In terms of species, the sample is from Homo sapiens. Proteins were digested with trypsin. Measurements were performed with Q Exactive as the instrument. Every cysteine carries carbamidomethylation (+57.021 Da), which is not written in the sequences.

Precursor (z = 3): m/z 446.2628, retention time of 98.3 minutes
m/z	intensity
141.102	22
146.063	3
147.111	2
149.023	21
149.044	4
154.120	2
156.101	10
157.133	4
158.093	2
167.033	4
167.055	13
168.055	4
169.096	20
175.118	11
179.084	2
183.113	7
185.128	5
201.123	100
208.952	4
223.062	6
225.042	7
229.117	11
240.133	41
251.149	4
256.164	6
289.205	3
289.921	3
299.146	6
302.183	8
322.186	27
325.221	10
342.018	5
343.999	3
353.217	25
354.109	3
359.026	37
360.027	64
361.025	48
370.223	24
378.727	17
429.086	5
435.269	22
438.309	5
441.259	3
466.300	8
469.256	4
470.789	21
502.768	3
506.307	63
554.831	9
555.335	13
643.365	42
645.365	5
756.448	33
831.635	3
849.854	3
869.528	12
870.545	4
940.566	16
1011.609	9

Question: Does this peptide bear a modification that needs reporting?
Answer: None.

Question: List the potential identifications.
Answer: DIPAAILHAFLR (99%)

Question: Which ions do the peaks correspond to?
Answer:
201.123	a2
506.307	y4
643.365	y5
240.133	PAA internal
756.448	y6
322.186	y5^2
353.217	IPAA internal
370.223	y10^3
435.269	y3
141.102	PA-CO internal
470.789	y8^2
169.096	PA internal
378.727	y6^2
940.566	y8
869.528	y7
175.118	y1
229.117	b2
554.831	y10^2
1011.609	y9
466.300	PAAIL internal
256.164	AAI internal
185.128	AI internal
157.133	AI-CO internal
251.149	LH internal
469.256	LHAF internal
158.093	y1-NH3